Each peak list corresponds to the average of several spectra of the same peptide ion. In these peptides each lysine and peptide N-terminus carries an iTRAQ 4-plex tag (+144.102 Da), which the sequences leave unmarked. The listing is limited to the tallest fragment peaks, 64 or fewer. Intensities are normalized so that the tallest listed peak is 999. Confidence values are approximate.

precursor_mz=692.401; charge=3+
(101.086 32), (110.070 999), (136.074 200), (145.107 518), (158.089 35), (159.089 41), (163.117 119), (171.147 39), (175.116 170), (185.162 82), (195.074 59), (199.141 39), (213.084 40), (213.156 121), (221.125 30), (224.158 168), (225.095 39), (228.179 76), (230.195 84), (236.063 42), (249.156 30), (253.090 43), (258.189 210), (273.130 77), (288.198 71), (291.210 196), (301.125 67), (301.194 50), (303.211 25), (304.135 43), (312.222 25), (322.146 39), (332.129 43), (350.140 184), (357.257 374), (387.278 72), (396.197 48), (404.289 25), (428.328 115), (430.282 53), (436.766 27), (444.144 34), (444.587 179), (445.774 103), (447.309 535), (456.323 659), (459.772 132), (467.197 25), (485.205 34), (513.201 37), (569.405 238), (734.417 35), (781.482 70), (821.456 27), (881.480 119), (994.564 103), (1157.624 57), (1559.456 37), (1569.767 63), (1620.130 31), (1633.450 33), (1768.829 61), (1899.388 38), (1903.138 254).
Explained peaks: 110.070 (imm(H)); 136.074 (imm(Y)); 145.107 (intact tag); 158.089 (y1-NH3+); 171.147 (int. VV-CO); 175.116 (y1+); 185.162 (int. VI-CO); 199.141 (int. VV); 213.084 (int. PD); 213.156 (int. VI); 224.158 (y2++); 225.095 (int. DH-CO); 230.195 (a1+); 253.090 (int. DH); 258.189 (b1+); 273.130 (int. HY-CO); 301.125 (int. HY); 312.222 (int. VVI); 350.140 (int. PDH); 357.257 (b2+); 428.328 (a3+); 430.282 (y2-NH3+); 447.309 (y2+); 456.323 (b3+); 459.772 (b7++); 513.201 (int. PDHY); 569.405 (b4+); 734.417 (y5+); 781.482 (b6+); 881.480 (y6+); 994.564 (y7+); 1157.624 (y8+)
Top candidate: IVVIPDHYIFTADKR
Estimated confidence: high
Also possible: none in contention
Modified residues: only the fixed ones | Calculated monoisotopic mass: 2074.1819 Da | Protein match: 3-isopropylmalate dehydratase large subunit, chloroplastic (IIL1, Q94AR8) | Location: 126-140

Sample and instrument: Source species: Arabidopsis thaliana. The peptide ions were fragmented by HCD.